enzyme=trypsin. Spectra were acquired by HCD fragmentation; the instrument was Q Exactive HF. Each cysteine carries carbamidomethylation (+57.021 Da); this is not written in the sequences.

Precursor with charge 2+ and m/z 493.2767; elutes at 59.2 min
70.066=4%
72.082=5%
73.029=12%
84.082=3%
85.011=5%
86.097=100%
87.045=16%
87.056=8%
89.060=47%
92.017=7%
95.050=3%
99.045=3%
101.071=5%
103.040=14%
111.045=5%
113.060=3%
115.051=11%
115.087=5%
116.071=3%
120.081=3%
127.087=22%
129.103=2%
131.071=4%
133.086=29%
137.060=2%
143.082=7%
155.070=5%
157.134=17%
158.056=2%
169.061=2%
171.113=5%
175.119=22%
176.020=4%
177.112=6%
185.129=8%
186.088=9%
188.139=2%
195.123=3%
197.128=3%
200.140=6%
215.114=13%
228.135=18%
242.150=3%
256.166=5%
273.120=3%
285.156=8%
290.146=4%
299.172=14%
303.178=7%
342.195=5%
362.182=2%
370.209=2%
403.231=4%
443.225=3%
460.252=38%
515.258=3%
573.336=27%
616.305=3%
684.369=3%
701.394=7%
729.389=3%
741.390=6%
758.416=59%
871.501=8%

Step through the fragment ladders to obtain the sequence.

The precursor ion (m/z 493.2767, charge 2+) has a neutral mass of 984.539 Da.

y ions read from the C-terminal end; the starting point is water plus a proton (19.018):
y1 175.119: +156.101 = R
y2 290.146: +115.027 = D
y3 403.231: +113.085 = L/I
y4 460.252: +57.021 = G
y5 573.336: +113.084 = L/I
y6 701.394: +128.058 = Q
y7 758.416: +57.022 = G
y8 871.501: +113.085 = L/I
From the last y ion up to MH+: 114.05 = tentatively N, or G + G

b-ion series, N-terminus onward, starting at 1.007 (a proton):
b ion 115.051: +114.044 = tentatively N, or G + G
b ion 228.135: +113.084 = L/I
b ion 285.156: +57.021 = G

Result: [114.044]LGQLGLDR, incomplete where a mass is shown. Any L could be I.

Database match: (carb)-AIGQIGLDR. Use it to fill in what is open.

(carb)-A accounts for the 114.044 gap (calc. 114.043).
Its calculated mass is 984.535 Da, and the precursor gives 984.539.

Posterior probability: 0.85
Explained peaks: immonium L/I 86.097, a1 87.056, immonium Q 101.071, b1 115.051, int. IG 171.113, y1 175.119, int. GQ 186.088, a2 200.140, b2 228.135, int. QI 242.150, y2-NH3 273.120, b3 285.156, y2 290.146, int. IGQ 299.172, y6-H2O^2 342.195, y3 403.231, y4-NH3 443.225, y4 460.252, y5 573.336, y6-NH3 684.369, y6 701.394, y7-NH3 741.390, y7 758.416, y8 871.501